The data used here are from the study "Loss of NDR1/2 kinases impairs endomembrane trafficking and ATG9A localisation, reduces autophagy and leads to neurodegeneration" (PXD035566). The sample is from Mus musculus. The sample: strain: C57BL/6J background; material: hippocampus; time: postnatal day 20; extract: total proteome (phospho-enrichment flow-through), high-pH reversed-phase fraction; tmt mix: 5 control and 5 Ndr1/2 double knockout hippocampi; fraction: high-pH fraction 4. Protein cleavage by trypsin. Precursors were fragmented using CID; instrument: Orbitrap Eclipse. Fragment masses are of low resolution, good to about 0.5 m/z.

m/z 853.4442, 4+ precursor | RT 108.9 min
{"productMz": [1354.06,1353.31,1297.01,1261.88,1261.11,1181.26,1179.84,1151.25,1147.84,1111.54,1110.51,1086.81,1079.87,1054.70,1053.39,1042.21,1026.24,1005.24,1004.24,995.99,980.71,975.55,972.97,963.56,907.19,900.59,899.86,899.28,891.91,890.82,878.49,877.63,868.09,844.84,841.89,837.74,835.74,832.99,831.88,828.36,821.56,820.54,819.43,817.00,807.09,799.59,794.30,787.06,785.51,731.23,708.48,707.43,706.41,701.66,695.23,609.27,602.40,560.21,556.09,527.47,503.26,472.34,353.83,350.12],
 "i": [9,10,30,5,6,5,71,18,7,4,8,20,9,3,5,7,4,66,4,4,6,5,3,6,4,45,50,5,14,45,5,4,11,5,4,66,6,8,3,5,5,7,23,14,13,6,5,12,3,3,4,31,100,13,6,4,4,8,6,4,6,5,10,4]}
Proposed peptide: [+229.1629]-TTGIVM[+15.9949]DSGD[-18.0106]GVTHTVPIYEGYALPHAILR
Match confidence: more likely than not
Next best: [+229.1629]-TTGIVM[+15.9949]D[-18.0106]SGDGVTHTVPIYEGYALPHAILR [less likely]; [+229.1629]-TTGIVM[+15.9949]DS[-18.0106]GDGVTHTVPIYEGYALPHAILR [less likely]
Assignments (best match):
- 472.34: y4
- 609.27: y5 +H
- 706.41: y6 +P
- 353.83: y6++
- 819.43: y7 +L
- 527.47: y9++ +YA
- 1110.51: y10 +G
- 807.09: y14++
- 907.19: y16++ +TV
- 975.55: y17++ +H
- 1026.24: y18++ +T
- 1181.26: y22++
- 817.00: y23+++ +S
- 602.40: b4
- 963.56: b7 +VM[+15.9949]D
- 899.86: b16++
- 1005.24: b18++ +PI
- 1086.81: b19++ +Y
- 1151.25: b20++ +E
- 1179.84: b21++ +G
- 1261.11: b22++ +Y
- 1297.01: b23++ +A
- 1353.31: b24++ +L
- 1079.87: b29+++
- 701.66: b5 or y12++
- 890.82: y8 or b16-H2O++
- 707.43: y6 isotope
- 820.54: y7 isotope
- 1111.54: y10 isotope